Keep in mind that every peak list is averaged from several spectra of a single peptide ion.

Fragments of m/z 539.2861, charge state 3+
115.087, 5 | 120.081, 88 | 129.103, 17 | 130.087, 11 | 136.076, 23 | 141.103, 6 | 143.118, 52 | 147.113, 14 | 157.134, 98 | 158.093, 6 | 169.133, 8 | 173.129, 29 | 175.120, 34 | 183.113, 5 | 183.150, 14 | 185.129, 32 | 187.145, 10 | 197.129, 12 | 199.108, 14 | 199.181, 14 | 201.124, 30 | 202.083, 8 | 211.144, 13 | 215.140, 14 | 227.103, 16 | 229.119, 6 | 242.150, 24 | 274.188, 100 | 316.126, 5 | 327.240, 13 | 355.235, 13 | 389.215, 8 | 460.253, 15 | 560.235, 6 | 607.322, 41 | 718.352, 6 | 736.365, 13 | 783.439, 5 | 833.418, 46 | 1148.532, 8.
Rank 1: AIGIISNNPEFADVR
Confidence: almost certain
PTMs: none; Theoretical neutral mass: 1614.8366 Da; Matched intensity: 75%; Taxon: Escherichia coli; Residues whose order the peaks leave open: A1-I2, S6-N8
Fragment annotation: 120.081: immonium F, 157.134: a2, 158.093: y1-NH3, 173.129: IS-CO internal, 175.120: y1, 183.113: IS-H2O internal, 185.129: b2, 199.108: PE-CO internal, 201.124: IS internal, 202.083: SN internal, 227.103: PE internal, 242.150: b3, 274.188: y2, 316.126: SNN internal, 327.240: a4, 355.235: b4, 389.215: y3, 460.253: y4, 560.235: PEFAD internal, 607.322: y5, 718.352: y6-H2O, 736.365: y6, 783.439: b8, 833.418: y7, 1148.532: y10

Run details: Sample origin: Escherichia coli. The technique used to fragment the peptides was HCD.